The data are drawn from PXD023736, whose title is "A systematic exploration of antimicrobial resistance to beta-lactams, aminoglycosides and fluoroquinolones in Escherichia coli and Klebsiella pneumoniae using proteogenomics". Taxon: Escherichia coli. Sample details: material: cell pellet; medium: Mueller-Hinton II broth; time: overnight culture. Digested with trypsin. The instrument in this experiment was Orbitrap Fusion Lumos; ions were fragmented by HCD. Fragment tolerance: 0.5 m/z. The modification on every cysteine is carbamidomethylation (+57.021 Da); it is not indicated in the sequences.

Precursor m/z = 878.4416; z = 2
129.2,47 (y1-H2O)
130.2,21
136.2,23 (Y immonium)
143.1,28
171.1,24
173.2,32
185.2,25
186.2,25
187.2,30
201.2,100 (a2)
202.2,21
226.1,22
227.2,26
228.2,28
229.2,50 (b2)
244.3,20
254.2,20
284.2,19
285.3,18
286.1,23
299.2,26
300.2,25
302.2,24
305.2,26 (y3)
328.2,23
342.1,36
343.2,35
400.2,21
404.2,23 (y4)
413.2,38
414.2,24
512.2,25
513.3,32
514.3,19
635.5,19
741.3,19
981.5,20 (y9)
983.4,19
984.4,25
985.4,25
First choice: DIAGTGLFDGEYLVASK [0.70]; alternatively DIGGTGLFDAEYLVASK [0.15]
More than one peptide fits the precursor and some of the fragments.